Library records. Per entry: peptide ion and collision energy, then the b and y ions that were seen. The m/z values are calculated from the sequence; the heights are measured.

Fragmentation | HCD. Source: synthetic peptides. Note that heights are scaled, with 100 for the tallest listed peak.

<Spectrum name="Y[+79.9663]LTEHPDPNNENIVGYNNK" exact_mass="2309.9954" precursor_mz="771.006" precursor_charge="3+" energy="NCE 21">
<mass_to_charge>375.1987 538.2620 574.2264 595.2834 631.2479 688.3337 694.3519 695.7692 752.7906 807.4359 809.3327 858.8669 887.3776 921.4789 936.3499 968.9093 977.9481 1147.4456</mass_to_charge>
<ab>6 4 4 62 14 17 84 33 55 9 100 34 5 25 18 6 7 5</ab>
<ann>"y3" "y4" "b9^2" "y5" "b10^2" "y12^2" "y6" "b11^2" "b12^2" "y7" "b13^2" "b14^2" "b15^2" "y8" "b7" "b16^2" "y17^2" "b9"</ann>
</Spectrum>

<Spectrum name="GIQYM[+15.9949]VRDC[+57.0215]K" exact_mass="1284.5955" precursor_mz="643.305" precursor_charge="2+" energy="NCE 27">
<mass_to_charge>147.1128 171.1128 299.1714 307.1435 422.1704 462.2347 494.2230 558.2523 578.2715 609.2701 614.7943 677.3399 708.3385 824.3753 864.4396 979.4666 987.4387 1115.4972 1139.4972</mass_to_charge>
<ab>10 30 39 100 5 8 11 89 23 6 7 22 5 27 7 62 71 31 6</ab>
<ann>"y1" "b2" "b3" "y2" "y3" "b4" "y7^2" "y8^2" "y4" "b5" "y9^2" "y5" "b6" "y6" "b7" "b8" "y7" "y8" "b9"</ann>
</Spectrum>

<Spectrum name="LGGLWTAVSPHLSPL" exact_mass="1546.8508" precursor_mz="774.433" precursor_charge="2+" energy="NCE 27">
<mass_to_charge>132.1019 171.1128 228.1343 229.1547 316.1867 341.2183 527.2977 560.3009 566.3297 604.3271 616.8430 628.3453 660.3589 660.8691 663.3824 689.3799 699.3824 708.8853 750.4145 798.4509 849.4828 885.4828 920.5200 1021.5677 1119.5946 1207.6470 1232.6786 1319.7107 1320.7311 1377.7526 1434.7739</mass_to_charge>
<ab>2 7 54 79 19 33 39 2 18 7 1 17 6 3 49 2 16 3 79 20 42 5 54 100 4 66 10 29 16 2 3</ab>
<ann>"y1" "b2" "b3" "y2" "y3" "b4" "b5" "b11^2" "y5" "y11^2" "b12^2" "b6" "b13^2" "y12^2" "y6" "y13^2" "b7" "b14^2" "y7" "b8" "y8" "b9" "y9" "y10" "b11" "y11" "b12" "b13" "y12" "y13" "y14"</ann>
</Spectrum>